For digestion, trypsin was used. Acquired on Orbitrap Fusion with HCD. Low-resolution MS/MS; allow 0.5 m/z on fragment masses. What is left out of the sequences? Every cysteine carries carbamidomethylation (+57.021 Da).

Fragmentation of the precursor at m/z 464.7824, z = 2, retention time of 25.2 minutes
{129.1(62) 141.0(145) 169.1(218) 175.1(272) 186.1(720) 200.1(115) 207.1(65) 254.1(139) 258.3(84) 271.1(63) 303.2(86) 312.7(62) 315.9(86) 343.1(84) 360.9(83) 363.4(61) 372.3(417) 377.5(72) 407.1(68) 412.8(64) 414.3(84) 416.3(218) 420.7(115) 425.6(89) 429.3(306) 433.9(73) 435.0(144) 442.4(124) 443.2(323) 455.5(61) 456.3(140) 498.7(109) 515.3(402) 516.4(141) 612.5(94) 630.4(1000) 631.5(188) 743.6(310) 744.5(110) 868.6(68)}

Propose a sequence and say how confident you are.
ANIDVLKR (prob. 99%)

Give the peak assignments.
630.4  y5
186.1  b2
372.3  y6^2
515.3  y4
743.6  y6
429.3  y7^2
175.1  y1
416.3  y3
169.1  b2-17
631.5  y5 isotope
516.4  y4 isotope
744.5  y6 isotope
612.5  y5-18
315.9  y5^2
303.2  y2
414.3  b4
258.3  y4^2
271.1  a3
363.4  y6-18^2

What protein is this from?
S-methyl-5'-thioadenosine phosphorylase (mtnP, A0AAX3WB10), residues 70 to 77.

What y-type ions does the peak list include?
y1, y2, y3, y4, y5, y6 and y7.